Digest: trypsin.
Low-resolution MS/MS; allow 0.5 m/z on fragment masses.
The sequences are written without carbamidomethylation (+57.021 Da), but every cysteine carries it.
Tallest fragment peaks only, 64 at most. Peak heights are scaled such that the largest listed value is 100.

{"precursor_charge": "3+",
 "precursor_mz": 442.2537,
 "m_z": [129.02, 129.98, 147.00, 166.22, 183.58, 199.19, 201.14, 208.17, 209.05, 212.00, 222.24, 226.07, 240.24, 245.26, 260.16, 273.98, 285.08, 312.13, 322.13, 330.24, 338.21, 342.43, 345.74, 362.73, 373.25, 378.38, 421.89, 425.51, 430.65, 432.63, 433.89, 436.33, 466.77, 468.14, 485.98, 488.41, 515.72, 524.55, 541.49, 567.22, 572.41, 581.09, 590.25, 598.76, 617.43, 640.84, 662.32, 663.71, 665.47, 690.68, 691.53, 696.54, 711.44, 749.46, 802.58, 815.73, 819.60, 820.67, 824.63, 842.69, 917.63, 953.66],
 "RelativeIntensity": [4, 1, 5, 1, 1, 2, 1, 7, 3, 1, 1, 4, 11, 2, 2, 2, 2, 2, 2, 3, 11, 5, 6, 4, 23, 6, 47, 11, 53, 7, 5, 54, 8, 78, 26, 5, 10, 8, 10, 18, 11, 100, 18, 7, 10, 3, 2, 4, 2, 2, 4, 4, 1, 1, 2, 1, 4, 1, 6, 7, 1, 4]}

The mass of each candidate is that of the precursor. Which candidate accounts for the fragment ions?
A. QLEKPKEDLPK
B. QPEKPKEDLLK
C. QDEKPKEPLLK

QPEKPKEDLLK, choice B. In terms of matched b and y ions, the counts are 5 for A, 11 for B and 7 for C.

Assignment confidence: high, 99%
Peak identities: 581.09 (b10-H2O++), 436.33 (prec-H2O+++), 421.89 (y7++), 485.98 (y8++), 373.25 (y3+ or y6++), 590.25 (b10++ or y10-H2O++), 338.21 (b3-NH3+), 541.49 (y9-H2O++), 617.43 (y5+), 524.55 (b9-H2O++), 842.69 (y7+), 208.17 (b2-H2O+), 488.41 (y4+), 147.00 (y1+), 953.66 (y8-NH3+), 226.07 (b2+), 260.16 (y2+)